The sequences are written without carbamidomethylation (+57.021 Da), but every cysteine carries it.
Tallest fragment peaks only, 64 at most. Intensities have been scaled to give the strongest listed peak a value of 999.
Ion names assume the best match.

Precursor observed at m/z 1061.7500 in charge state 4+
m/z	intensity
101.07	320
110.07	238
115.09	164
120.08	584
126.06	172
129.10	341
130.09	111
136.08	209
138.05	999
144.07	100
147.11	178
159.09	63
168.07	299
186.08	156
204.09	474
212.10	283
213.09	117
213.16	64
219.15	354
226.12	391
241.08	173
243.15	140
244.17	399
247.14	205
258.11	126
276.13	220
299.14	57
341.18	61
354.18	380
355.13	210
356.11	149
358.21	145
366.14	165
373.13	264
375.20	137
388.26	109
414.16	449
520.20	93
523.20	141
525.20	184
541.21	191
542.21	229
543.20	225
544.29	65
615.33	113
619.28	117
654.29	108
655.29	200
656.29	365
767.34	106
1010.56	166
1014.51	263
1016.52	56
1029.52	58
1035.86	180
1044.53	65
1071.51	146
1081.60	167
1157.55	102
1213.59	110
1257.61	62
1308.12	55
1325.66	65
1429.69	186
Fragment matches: y1 at 147.11; y2 at 244.17; y3 at 358.21; y4 at 544.29; y5 at 615.33; y21(2+) at 1213.59; y25(2+) at 1429.69; b2 at 247.14; b3 at 375.20; y1-H2O at 129.10; y1-NH3 at 130.09; y3-NH3 at 341.18; a2 at 219.15; internal PNS at 299.14; internal PQQ at 354.18; internal QED-H2O at 355.13; internal QED at 373.13; internal DPNS at 414.16; internal FQED at 520.20; imm Q at 101.07; imm H at 110.07; imm F at 120.08; imm W at 159.09
Suggested sequence: VFQEDPNSDPQQPTFSLTAHLHQAHSQDVNCVAWNPK as its M+1 isotope (fairly high, 85%); else anything else (very low, 15%)
Modified residues: only the fixed ones | Elemental formula: C185H272N54O60S | Calculated mass: 4241.9614 Da | Intensity explained: 39% | Backbone bonds with an ion: 9 of 36 | Taxon: Homo sapiens | Residues whose order the peaks leave open: V1-F2, E4-Q12, P13-S16, L17-V32

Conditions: The sample was taken from Homo sapiens. Experimental condition: material: primary fibroblasts; treatment: interleukin 1-beta; extract: cytoplasmic fraction; method: Q Exactive, data-dependent, label-free. Protease: trypsin. Frag. method: HCD.